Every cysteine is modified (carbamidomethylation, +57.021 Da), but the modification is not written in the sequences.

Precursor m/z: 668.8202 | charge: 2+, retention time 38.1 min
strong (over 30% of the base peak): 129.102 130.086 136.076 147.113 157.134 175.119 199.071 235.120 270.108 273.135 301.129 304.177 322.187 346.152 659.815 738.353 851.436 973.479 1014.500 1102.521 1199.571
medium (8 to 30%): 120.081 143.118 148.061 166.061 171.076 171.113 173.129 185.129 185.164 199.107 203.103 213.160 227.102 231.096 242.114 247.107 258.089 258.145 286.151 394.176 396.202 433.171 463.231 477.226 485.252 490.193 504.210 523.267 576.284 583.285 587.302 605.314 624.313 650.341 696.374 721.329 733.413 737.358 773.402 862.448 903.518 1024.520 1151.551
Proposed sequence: HPEAERLPCVE
ID confidence: 99%
Mods: only the fixed ones | Chemical formula: C56H89N17O19S | Precursor mass error: +1.3 ppm | Bonds covered: 6 of 10 | Observed mass: 1335.626 Da | Order not shown by the fragments: A4-E5, R6-L7, P8-V10
Peaks accounted for: 148.061 (y1), 235.120 (b2), 346.152 (b3-H2O), 504.210 (y4), 659.815 (parent-H2O++), 773.402 (y6), 973.479 (y8), 1102.521 (y9), 1199.571 (y10)

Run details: Proteins were subjected to digestion with trypsin. Instrument for these spectra: Q Exactive.